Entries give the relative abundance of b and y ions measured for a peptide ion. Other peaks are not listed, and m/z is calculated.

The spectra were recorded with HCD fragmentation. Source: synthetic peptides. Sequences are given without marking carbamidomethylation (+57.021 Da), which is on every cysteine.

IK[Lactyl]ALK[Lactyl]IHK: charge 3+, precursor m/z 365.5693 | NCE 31
-----
811.53	1.0 = b6
781.49	29.3 = y6
710.46	43.8 = y5
698.44	3.8 = b5
597.37	44.7 = y4
498.33	20.2 = b4
491.31	100.0 = y7^2
474.80	1.0 = b7^2
397.26	31.1 = y3
391.25	62.8 = y6^2
385.24	60.7 = b3
355.73	20.8 = y5^2
349.73	0.5 = b5^2
314.21	34.7 = b2
299.19	9.1 = y4^2
284.17	37.3 = y2
199.13	13.1 = y3^2
147.11	59.1 = y1
142.59	0.8 = y2^2
-----

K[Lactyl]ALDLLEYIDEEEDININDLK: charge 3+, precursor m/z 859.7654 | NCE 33
-----
1446.66	51.9 = y12
1375.70	24.4 = b11
1331.63	17.2 = y11
1202.59	33.9 = y10
1073.55	50.5 = y9
1018.55	34.2 = b8
944.50	60.9 = y8
855.48	77.1 = b7
829.48	28.9 = y7
726.44	20.2 = b6
716.39	100.0 = y6
613.36	44.6 = b5
602.35	15.6 = y5
500.27	32.0 = b4
489.27	68.5 = y4
385.24	20.8 = b3
375.22	23.6 = y3
260.20	38.0 = y2
147.11	37.2 = y1
-----

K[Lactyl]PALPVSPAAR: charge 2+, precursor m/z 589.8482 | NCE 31
-----
978.57	15.0 = y10
881.52	16.4 = y9
862.50	0.2 = b8
810.48	16.0 = y8
765.45	2.7 = b7
697.40	100.0 = y7
678.42	0.6 = b6
600.35	3.7 = y6
502.79	0.6 = b10^2
501.28	5.4 = y5
489.79	7.3 = y10^2
482.30	26.2 = b4
414.25	3.5 = y4
405.75	4.4 = y8^2
383.23	0.3 = b7^2
369.21	60.1 = b3
349.20	8.7 = y7^2
317.19	0.1 = y3
298.18	16.7 = b2
175.12	14.5 = y1
-----

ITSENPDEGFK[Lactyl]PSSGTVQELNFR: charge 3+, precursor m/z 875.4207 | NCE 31
-----
1534.79	1.7 = y13
1387.64	1.5 = b12
1334.67	100.0 = y12
1290.58	40.1 = b11
1237.62	18.5 = y11
1205.56	5.3 = y21^2
1150.59	25.8 = y10
1090.47	17.6 = b10
1063.55	45.3 = y9
1040.50	2.1 = y18^2
1038.47	3.4 = b19^2
1006.53	10.3 = y8
991.98	2.1 = y17^2
943.40	8.4 = b9
905.48	50.5 = y7
886.38	8.0 = b8
841.43	2.4 = y14^2
806.42	51.9 = y6
767.90	9.4 = y13^2
757.34	4.4 = b7
678.36	36.4 = y5
667.84	46.4 = y12^2
642.31	1.5 = b6
549.31	28.0 = y4
545.26	28.5 = b5
532.28	13.7 = y9^2
453.25	2.7 = y7^2
436.23	19.7 = y3
431.21	16.1 = b4
322.19	17.3 = y2
302.17	1.5 = b3
215.14	14.9 = b2
175.12	59.5 = y1
-----

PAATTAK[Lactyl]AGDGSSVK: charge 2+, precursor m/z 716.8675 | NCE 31
-----
1335.68	3.2 = y14
1264.64	14.9 = y13
1193.60	30.6 = y12
1100.52	7.0 = b12
1092.55	35.1 = y11
991.51	37.2 = y10
956.47	8.0 = b10
920.47	41.0 = y9
841.44	5.8 = b9
720.35	69.3 = y8
713.38	2.5 = b7
668.34	2.7 = y14^2
649.32	40.8 = y7
597.30	1.9 = y12^2
594.28	5.3 = b13^2
496.26	13.3 = y10^2
477.27	42.5 = y5
442.23	16.4 = b5
421.22	2.3 = b9^2
341.18	18.2 = b4
333.21	13.3 = y3
246.18	4.1 = y2
240.13	76.3 = b3
169.10	72.9 = b2
147.11	100.0 = y1
-----

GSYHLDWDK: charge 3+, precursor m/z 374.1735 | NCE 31
-----
859.37	0.6 = b7
813.39	18.4 = y6
676.33	68.7 = y5
673.29	0.4 = b6
563.25	30.6 = y4
558.27	0.3 = b5
532.25	23.2 = y8^2
488.73	89.7 = y7^2
448.22	34.8 = y3
445.18	2.0 = b4
430.19	4.2 = b7^2
407.20	97.3 = y6^2
338.67	2.9 = y5^2
337.15	0.5 = b6^2
282.13	3.9 = y4^2
262.14	35.8 = y2
147.11	100.0 = y1
145.06	31.3 = b2
-----

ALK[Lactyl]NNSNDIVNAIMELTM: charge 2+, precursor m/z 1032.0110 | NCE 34
-----
1439.75	5.0 = b13
1326.66	54.7 = b12
1255.63	12.0 = b11
1249.62	10.6 = y11
1141.58	24.6 = b10
1042.52	43.4 = b9
929.43	62.6 = b8
814.41	5.2 = b7
700.36	11.4 = b6
663.84	100.0 = b12^2
628.32	30.2 = b11^2
613.33	20.2 = b5
571.30	29.5 = b10^2
521.76	20.7 = b9^2
499.29	14.1 = b4
385.24	82.7 = b3
364.19	5.5 = y3
251.11	91.9 = y2
185.13	23.3 = b2
150.06	39.0 = y1
-----

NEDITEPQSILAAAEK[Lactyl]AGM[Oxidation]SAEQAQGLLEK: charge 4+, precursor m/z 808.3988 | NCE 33
-----
1648.82	8.1 = y15
1448.70	53.6 = y14
1377.67	61.7 = y13
1320.65	15.7 = y12
1173.61	60.4 = y11
1127.52	29.2 = b10
1086.58	30.5 = y10
1015.54	67.9 = y9
1014.44	26.0 = b9
927.41	11.8 = b8
886.50	51.8 = y8
824.91	8.3 = y15^2
758.44	69.4 = y7
702.29	62.5 = b6
687.40	41.5 = y6
573.25	25.0 = b5
559.34	83.0 = y5
502.32	10.2 = y4
472.20	39.5 = b4
389.24	100.0 = y3
359.12	84.8 = b3
276.16	80.1 = y2
244.09	90.9 = b2
147.11	48.9 = y1
-----

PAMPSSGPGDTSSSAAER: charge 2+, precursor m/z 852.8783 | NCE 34
-----
1405.62	100.0 = y15
1308.57	35.0 = y14
1221.53	26.4 = y13
1134.50	46.8 = y12
1077.48	49.6 = y11
980.43	9.1 = y10
923.41	5.8 = y9
808.38	37.0 = y8
768.83	19.8 = y16^2
707.33	16.5 = y7
703.31	64.1 = y15^2
628.28	4.8 = b7
620.30	5.9 = y6
567.75	7.6 = y12^2
539.24	19.4 = y11^2
533.27	6.3 = y5
375.20	5.5 = y3
304.16	4.1 = y2
300.14	14.6 = b3
175.12	21.6 = y1
169.10	93.2 = b2
-----

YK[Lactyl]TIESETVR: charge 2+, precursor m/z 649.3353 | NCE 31
-----
1134.60	6.7 = y9
934.48	100.0 = y8
833.44	28.0 = y7
794.39	0.1 = b6
720.35	26.4 = y6
707.36	0.5 = b5
591.31	17.2 = y5
578.32	0.3 = b4
567.80	4.0 = y9^2
504.28	3.2 = y4
465.23	15.5 = b3
462.22	0.1 = b7^2
375.24	5.7 = y3
364.19	37.5 = b2
296.16	0.1 = y5^2
175.12	13.0 = y1
-----

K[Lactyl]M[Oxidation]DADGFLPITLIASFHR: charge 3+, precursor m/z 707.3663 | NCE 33
-----
1267.75	2.3 = y11
1176.56	2.1 = b10
1154.67	83.8 = y10
1057.62	23.3 = y9
966.42	55.4 = b8
944.53	100.0 = y8
853.34	42.0 = b7
843.48	42.4 = y7
730.40	73.3 = y6
706.27	18.4 = b6
649.25	10.4 = b5
639.31	3.4 = b11^2
634.38	1.7 = y11^2
617.32	78.4 = y5
588.78	1.0 = b10^2
577.84	12.4 = y10^2
546.28	35.2 = y4
534.22	6.9 = b4
532.24	6.2 = b9^2
529.31	2.2 = y9^2
483.72	3.5 = b8^2
472.77	5.1 = y8^2
463.19	9.5 = b3
459.25	8.0 = y3
427.17	2.3 = b7^2
365.70	2.3 = y6^2
348.16	9.1 = b2
309.16	1.2 = y5^2
175.12	21.4 = y1
-----